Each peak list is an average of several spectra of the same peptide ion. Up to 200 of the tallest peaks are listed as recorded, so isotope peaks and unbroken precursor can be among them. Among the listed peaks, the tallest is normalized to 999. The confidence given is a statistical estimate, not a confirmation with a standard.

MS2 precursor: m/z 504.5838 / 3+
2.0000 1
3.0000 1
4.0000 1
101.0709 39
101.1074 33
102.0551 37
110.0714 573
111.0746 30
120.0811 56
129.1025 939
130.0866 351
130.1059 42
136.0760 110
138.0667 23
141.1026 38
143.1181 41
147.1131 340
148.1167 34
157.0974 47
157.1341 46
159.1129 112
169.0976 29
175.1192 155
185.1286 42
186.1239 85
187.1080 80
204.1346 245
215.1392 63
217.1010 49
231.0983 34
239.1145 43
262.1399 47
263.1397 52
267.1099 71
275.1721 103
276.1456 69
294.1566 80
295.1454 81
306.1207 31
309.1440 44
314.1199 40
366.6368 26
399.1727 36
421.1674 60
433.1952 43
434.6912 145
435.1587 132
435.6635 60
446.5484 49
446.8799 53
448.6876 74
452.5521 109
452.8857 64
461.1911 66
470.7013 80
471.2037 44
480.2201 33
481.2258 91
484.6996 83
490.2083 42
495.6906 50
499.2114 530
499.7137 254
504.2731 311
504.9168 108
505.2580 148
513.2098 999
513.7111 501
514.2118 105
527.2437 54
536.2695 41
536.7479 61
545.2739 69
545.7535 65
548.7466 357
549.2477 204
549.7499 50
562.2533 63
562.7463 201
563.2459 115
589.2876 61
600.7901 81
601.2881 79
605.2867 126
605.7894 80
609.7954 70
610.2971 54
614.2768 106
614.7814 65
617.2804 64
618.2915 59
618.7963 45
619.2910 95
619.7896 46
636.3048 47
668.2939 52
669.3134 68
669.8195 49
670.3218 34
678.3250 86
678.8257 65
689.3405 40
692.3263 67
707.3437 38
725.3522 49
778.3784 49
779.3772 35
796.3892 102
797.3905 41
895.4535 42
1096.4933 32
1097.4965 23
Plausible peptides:
1. GVHEGHVAAEVIAGK + a potassium ion in place of a proton (+37.956 Da) (site open) - very strong, 99%
Species: Escherichia coli
Peak identities: 147.1131 y1, 204.1346 y2, 275.1721 y3, 725.3522 y7, 796.3892 y8, 895.4535 y9, 545.2739 y11++, 609.7954 y12++, 678.3250 y13++, 452.5521 y13+++, 157.0974 b2, 294.1566 b3, 480.2201 b5, 617.2804 b6, 309.1440 b6++, 513.2098 b10++, 562.7463 b11++, 619.2910 b12++, 130.0866 y1-NH3, 186.1239 y2-H2O, 187.1080 y2-NH3, 636.3048 y6-H2O, 707.3437 y7-H2O, 778.3784 y8-H2O, 536.2695 y11-H2O++, 600.7901 y12-H2O++, 669.3134 y13-H2O++, 276.1456 b3-H2O, 129.1025 a2, 589.2876 a6, 157.1341 int. IA-CO, 185.1286 int. IA, 239.1145 int. HE-CO, 267.1099 int. HE, 461.1911 int. HEGH, 101.1074 immonium K, 102.0551 immonium E, 110.0714 immonium H, 111.0746 immonium H isotope, 130.1059 a2 isotope, 148.1167 y1 isotope, 452.8857 y13+++ isotope, 513.7111 b10++ isotope, 514.2118 b10++ 2nd isotope, 563.2459 b11++ isotope, 601.2881 y12-H2O++ isotope, 610.2971 y12++ isotope, 619.7896 b12++ isotope, 669.8195 y13-H2O++ isotope, 670.3218 y13-H2O++ 2nd isotope, 678.8257 y13++ isotope, 779.3772 y8-H2O isotope, 797.3905 y8 isotope

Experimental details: Sample species: Escherichia coli. Ion dissociation was performed by HCD.